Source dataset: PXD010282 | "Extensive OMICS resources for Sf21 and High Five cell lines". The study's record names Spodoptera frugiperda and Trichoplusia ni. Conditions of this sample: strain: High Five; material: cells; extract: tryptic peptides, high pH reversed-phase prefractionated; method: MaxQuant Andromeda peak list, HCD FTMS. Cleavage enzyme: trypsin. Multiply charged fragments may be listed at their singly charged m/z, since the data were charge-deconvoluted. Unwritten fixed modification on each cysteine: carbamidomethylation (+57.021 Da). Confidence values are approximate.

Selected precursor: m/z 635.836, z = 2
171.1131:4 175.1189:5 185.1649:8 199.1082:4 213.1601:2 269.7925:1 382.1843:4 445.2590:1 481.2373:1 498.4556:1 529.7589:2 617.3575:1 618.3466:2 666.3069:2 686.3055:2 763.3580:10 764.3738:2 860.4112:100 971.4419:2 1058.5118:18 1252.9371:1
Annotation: y1 at 175.1189, y6 at 666.3069, y7 at 763.3580, y7^2 at 382.1843, y8 at 860.4112, y9^2 at 481.2373, y10 at 1058.5118, y10^2 at 529.7589, b2 at 213.1601, a2 at 185.1649, int(PT-CO) at 171.1131, int(PT) at 199.1082
Peptide call: VIPTPPSTTSDR - 99%
Molecular formula: C54H91N15O20
Intensity explained: 93%
Bond coverage: 6 of 11
Precursor neutral mass: 1269.657 Da
Order not shown by the fragments: V1-I2, S7-D11